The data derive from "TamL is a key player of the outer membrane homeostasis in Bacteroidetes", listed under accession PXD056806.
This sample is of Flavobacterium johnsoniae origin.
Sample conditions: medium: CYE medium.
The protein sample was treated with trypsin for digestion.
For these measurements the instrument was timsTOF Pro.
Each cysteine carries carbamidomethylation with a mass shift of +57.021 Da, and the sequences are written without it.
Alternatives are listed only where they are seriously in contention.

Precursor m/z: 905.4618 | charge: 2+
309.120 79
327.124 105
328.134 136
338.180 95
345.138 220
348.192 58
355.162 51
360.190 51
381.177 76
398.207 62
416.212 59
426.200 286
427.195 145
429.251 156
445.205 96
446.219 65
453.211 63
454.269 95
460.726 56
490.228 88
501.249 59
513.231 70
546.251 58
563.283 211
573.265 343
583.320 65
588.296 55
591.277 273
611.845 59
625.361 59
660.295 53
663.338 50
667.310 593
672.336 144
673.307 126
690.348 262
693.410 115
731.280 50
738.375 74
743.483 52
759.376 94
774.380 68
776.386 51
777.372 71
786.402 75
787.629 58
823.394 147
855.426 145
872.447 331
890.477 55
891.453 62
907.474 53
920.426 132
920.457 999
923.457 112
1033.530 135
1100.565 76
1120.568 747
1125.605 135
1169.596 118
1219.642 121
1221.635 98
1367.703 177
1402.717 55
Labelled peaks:
- y5, 667.310
- y7 +GV, 823.394
- y8 +P, 920.457
- y8^2, 460.726
- y9 +L, 1033.530
- y10 +S, 1120.568
- y11 +V, 1219.642
- b3 +ENT, 345.138
- b5 +VF, 591.277
- b6 +V, 690.348
- b7 +S, 777.372
- b8 +L, 890.477
- b3-18, 327.124
- b4-18, 426.200
- b5-18, 573.265
- b6-18, 672.336
- b6-17, 673.307
- b7-18, 759.376
- b8-18, 872.447
- b11-18, 1125.605
- a5, 563.283
- internal-TVF, 348.192
- internal-VPY, 360.190
Best candidate: ENTVFVSLPGVPYEMK
Match confidence: 90%
Precursor error: +4.0 ppm
Matched intensity: 62%
Protein's organism: Flavobacterium johnsoniae
Order not fixed by the main ion series: E1-T3, V4-F5, G10-V11, P12-K16